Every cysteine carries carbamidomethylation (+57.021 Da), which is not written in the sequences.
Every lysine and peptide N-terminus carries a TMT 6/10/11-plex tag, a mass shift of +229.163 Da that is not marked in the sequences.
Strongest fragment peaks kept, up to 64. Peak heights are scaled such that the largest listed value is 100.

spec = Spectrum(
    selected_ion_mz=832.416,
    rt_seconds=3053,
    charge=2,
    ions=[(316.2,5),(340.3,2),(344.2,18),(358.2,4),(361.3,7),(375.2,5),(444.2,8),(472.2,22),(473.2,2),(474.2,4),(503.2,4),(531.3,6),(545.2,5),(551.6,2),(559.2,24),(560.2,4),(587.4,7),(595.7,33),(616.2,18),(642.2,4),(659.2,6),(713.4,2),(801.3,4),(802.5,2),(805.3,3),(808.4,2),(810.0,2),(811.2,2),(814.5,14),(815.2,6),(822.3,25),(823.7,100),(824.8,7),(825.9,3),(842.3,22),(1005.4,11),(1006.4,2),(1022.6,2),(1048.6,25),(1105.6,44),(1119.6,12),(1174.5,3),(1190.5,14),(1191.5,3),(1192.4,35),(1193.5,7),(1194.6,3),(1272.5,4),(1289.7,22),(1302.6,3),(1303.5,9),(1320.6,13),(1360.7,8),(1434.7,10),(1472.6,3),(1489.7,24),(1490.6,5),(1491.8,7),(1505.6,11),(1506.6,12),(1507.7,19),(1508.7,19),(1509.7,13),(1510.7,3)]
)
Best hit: NQSGPEYNAVAER
Est. probability: 0.99
Formula: C67[13C]4H111N20[15N]O25 | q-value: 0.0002 | Taxon: Paratrimastix pyriformis | Measured neutral mass: 1662.817 Da
Annotation: prec-H2O^2 at 823.7; y10 at 1105.6; y11 at 1192.4; y7 at 822.3; y9 at 1048.6; b12 at 1489.7; b3 at 559.2; b2 at 472.2; b6 at 842.3; b10 at 1289.7; b1 at 344.2; b4 at 616.2; a6 at 814.5; b9 at 1190.5; y12 at 1320.6; b8 at 1119.6; b7 at 1005.4; y12-NH3 at 1303.5; b11 at 1360.7; a2 at 444.2; y11 M+1 at 1193.5; a3 at 531.3; y6 at 659.2; y3 at 375.2; y5 at 545.2; b12 M+1 at 1490.6; a1 at 316.2; b3 M+1 at 560.2; y3-NH3 at 358.2; y4 at 474.2; y6-NH3 at 642.2; b10-NH3 at 1272.5; b12-NH3 at 1472.6; y11-H2O at 1174.5; y12-H2O at 1302.6; b9 M+1 at 1191.5; y7-NH3 at 805.3; b5 at 713.4; b7 M+1 at 1006.4; b2 M+1 at 473.2

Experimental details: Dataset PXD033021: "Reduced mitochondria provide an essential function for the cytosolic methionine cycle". Sample origin: Paratrimastix pyriformis. Conditions of this sample: material: cells; tmt channels: differential centrifugation subcellular fractions (LOPIT). Proteins were subjected to digestion with trypsin. Fragmentation by CID; spectra measured on Orbitrap Fusion. The fragment scans are low resolution (about ±0.5 m/z).